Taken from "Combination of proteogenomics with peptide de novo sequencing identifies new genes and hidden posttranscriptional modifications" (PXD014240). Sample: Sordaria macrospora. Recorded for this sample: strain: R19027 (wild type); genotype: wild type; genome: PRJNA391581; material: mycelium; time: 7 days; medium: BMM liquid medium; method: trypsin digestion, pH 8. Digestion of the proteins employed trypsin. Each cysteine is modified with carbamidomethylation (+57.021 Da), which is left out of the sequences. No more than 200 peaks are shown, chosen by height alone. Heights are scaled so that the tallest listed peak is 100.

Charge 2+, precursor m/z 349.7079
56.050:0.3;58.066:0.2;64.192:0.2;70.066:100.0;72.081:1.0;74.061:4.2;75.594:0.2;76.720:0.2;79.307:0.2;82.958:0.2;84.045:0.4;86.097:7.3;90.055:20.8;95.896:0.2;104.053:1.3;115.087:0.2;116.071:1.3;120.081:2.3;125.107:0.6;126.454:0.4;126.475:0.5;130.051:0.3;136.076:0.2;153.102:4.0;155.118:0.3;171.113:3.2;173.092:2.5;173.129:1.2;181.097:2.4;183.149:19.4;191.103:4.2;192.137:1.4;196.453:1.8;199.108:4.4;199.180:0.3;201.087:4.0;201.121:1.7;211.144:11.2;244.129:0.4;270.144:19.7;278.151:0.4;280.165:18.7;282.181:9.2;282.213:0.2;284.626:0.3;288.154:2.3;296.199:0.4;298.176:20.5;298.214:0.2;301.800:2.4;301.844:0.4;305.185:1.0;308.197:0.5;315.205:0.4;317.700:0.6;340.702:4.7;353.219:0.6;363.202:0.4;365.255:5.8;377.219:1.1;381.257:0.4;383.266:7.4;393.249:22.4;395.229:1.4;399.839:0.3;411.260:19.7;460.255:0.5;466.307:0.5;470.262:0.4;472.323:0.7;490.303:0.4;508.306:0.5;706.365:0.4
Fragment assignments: imm P = 70.07, imm T = 74.06, imm L/I = 86.10, y1 = 90.06, int. PT-CO = 171.11, y2-H2O = 173.09, int. IS-CO = 173.13, int. PT-H2O = 181.10, a2 = 183.15, y2 = 191.10, int. PT = 199.11, int. IS = 201.12, b2 = 211.14, y3-H2O = 270.14, b3-H2O = 280.17, y3 = 288.15, b3 = 298.18, prec-H2O^2 = 340.70, a4 = 383.27, b4-H2O = 393.25, b4 = 411.26, y5-H2O = 470.26, b5-H2O = 490.30
Matches:
#1 PISIPTA [95%]
Modified residues: none | Formula: C32H55N7O10 | Bond coverage: 5 of 6 | Protein: Putative tetrahydroxynaphthalene reductase (teh, A7DWM4) | Protein's organism: Sordaria macrospora | Precursor neutral mass: 697.401 Da | Order not shown by the fragments: P1-I2